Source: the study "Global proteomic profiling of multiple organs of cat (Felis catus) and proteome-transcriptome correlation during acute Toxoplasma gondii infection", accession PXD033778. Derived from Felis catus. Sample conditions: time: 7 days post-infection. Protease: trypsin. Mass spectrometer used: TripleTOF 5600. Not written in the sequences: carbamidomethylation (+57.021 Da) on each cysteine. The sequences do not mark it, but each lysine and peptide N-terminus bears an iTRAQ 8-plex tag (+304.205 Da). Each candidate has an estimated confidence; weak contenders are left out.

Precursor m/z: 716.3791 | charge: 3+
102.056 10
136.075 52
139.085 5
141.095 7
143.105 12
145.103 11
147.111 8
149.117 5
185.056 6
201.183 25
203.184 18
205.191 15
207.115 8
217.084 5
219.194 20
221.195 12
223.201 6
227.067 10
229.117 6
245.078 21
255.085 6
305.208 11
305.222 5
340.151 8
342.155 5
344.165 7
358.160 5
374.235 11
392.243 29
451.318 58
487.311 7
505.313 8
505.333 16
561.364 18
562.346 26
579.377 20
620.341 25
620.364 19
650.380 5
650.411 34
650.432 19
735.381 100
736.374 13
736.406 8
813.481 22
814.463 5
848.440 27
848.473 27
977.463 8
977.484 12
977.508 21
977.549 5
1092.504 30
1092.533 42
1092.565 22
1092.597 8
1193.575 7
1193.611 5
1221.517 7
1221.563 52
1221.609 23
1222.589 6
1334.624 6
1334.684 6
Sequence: SIDDLEDELYAQK
Est. probability: 99%
Mods: only the fixed ones | Chemical formula: C80[13C]14H151N21[15N]2O33 | Monoisotopic mass: 2146.1255 Da | Mass error: -4.7 ppm | Explained intensity: 58% | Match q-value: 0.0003 | Protein: Tropomyosin 1 (TPM1, A0ABI7YWB5) | Organism: Felis catus | Stretches of unproven order: none
Identified fragments:
102.056 imm. E
136.075 imm. Y
217.084 int ED-CO
227.067 int ED-H2O
229.117 int ID
245.078 int ED
340.151 int DLE-H2O
358.160 int DLE
392.243 b1
451.318 y1
487.311 b2-H2O
505.333 b2
561.364 y2-H2O
562.346 y2-NH3
579.377 y2
620.364 b3
650.411 y3
735.381 b4
813.481 y4
848.473 b5
977.508 b6
1092.533 b7
1193.575 a8
1221.563 b8
1334.684 b9